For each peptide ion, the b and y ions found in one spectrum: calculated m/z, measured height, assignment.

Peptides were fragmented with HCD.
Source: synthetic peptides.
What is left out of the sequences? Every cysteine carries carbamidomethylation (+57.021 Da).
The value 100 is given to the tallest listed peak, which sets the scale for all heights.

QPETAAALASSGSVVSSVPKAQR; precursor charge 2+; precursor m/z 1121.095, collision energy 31
BEGIN PEAKS
(1785.982;8) (y19+);
(1714.945;17) (y18+);
(1643.907;38) (y17+);
(1572.870;54) (y16+);
(1459.786;96) (y15+);
(1388.749;83) (y14+);
(1301.717;42) (y13+);
(1214.685;29) (y12+);
(1157.664;17) (y11+);
(1070.632;12) (y10+);
(1057.066;8) (y22++);
(1008.540;4) (y21++);
(971.563;25) (y9+);
(944.018;8) (y20++);
(872.495;50) (y8+);
(853.441;12) (b9+);
(822.457;4) (y17++);
(786.939;4) (y16++);
(785.463;17) (y7+);
(782.404;17) (b8+);
(698.431;8) (y6+);
(669.320;17) (b7+);
(599.362;100) (y5+);
(598.283;12) (b6+);
(527.246;4) (b5+);
(502.310;4) (y4+);
(456.209;4) (b4+);
(374.215;8) (y3+);
(355.161;4) (b3+);
(303.178;8) (y2+)
END PEAKS

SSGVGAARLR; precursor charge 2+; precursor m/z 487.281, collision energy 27
BEGIN PEAKS
(799.442;63) (b9+);
(686.358;26) (b8+);
(643.400;82) (y6+);
(586.378;11) (y5+);
(515.341;13) (y4+);
(459.220;11) (b6+);
(443.764;34) (y9++);
(400.248;79) (y8++);
(388.183;6) (b5+);
(371.738;18) (y7++);
(331.161;37) (b4+);
(322.204;16) (y6++);
(293.693;3) (y5++);
(288.203;19) (y2+);
(232.093;40) (b3+);
(175.119;100) (y1+);
(175.071;27) (b2+)
END PEAKS

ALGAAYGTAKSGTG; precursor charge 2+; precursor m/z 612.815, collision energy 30
BEGIN PEAKS
(1048.542;2) (b12+);
(1040.501;37) (y12+);
(991.521;2) (b11+);
(983.479;8) (y11+);
(912.442;52) (y10+);
(841.405;78) (y9+);
(678.342;100) (y8+);
(621.320;20) (y7+);
(604.309;11) (b7+);
(577.296;3) (y13++);
(575.299;1) (b13++);
(547.287;8) (b6+);
(520.754;2) (y12++);
(520.273;25) (y6+);
(456.725;1) (y10++);
(449.235;25) (y5+);
(421.206;5) (y9++);
(384.224;30) (b5+);
(321.140;1) (y4+);
(313.187;44) (b4+);
(242.150;78) (b3+);
(185.128;37) (b2+);
(177.087;6) (y2+)
END PEAKS

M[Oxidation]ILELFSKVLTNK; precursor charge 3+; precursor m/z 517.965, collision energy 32
BEGIN PEAKS
(1178.678;5) (y10+);
(1049.635;14) (y9+);
(936.551;29) (y8+);
(789.483;37) (y7+);
(702.927;13) (y12++);
(702.451;12) (y6+);
(646.385;100) (y11++);
(616.337;4) (b5+);
(589.843;45) (y10++);
(574.356;41) (y5+);
(539.304;1) (b9++);
(525.321;45) (y9++);
(503.253;7) (b4+);
(475.287;41) (y4+);
(468.779;28) (y8++);
(395.245;10) (y7++);
(374.211;11) (b3+);
(362.203;28) (y3+);
(351.729;5) (y6++);
(261.156;17) (y2+);
(261.127;23) (b2+);
(147.113;15) (y1+)
END PEAKS

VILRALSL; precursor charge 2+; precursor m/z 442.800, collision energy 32
BEGIN PEAKS
(785.524;24) (y7+);
(753.498;13) (b7+);
(672.440;100) (y6+);
(666.466;17) (b6+);
(559.356;12) (y5+);
(553.382;6) (b5+);
(482.345;3) (b4+);
(219.134;14) (y2+);
(213.160;10) (b2+);
(132.102;10) (y1+)
END PEAKS

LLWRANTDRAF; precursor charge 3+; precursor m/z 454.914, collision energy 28
BEGIN PEAKS
(794.379;1) (y7+);
(625.325;41) (y10++);
(568.783;100) (y9++);
(475.744;3) (y8++);
(393.224;2) (y3+);
(227.175;4) (b2+);
(166.086;2) (y1+)
END PEAKS

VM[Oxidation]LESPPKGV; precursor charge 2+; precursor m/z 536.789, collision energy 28
BEGIN PEAKS
(973.502;8) (y9+);
(955.492;2) (b9+);
(826.467;100) (y8+);
(770.375;3) (b7+);
(713.383;25) (y7+);
(673.323;4) (b6+);
(584.340;48) (y6+);
(576.270;8) (b5+);
(497.308;58) (y5+);
(489.238;11) (b4+);
(487.255;18) (y9++);
(478.250;6) (b9++);
(449.739;3) (b8++);
(413.737;1) (y8++);
(400.255;8) (y4+);
(360.195;20) (b3+);
(303.203;4) (y3+);
(247.111;63) (b2+);
(175.108;4) (y2+)
END PEAKS

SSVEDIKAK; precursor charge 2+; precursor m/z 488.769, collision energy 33
BEGIN PEAKS
(889.499;5) (y8+);
(830.425;3) (b8+);
(802.467;40) (y7+);
(703.398;100) (y6+);
(574.356;48) (y5+);
(518.209;4) (b5+);
(459.329;28) (y4+);
(445.253;8) (y8++);
(401.737;13) (y7++);
(352.203;4) (y6++);
(346.245;28) (y3+);
(274.140;6) (b3+);
(218.150;20) (y2+);
(175.071;31) (b2+);
(147.113;29) (y1+)
END PEAKS

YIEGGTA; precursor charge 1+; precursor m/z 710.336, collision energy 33
BEGIN PEAKS
(621.288;6) (b6+);
(547.272;7) (y6+);
(520.240;6) (b5+);
(434.188;31) (y5+);
(406.197;23) (b3+);
(277.155;100) (b2+);
(248.124;12) (y3+);
(191.103;23) (y2+)
END PEAKS

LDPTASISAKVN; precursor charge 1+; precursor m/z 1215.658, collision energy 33
BEGIN PEAKS
(1083.604;88) (b11+);
(987.547;100) (y10+);
(856.441;22) (b9+);
(785.404;28) (b8+);
(698.372;37) (b7+);
(631.377;24) (y6+);
(585.288;92) (b6+);
(518.293;62) (y5+);
(498.256;52) (b5+);
(431.261;33) (y4+);
(360.224;41) (y3+)
END PEAKS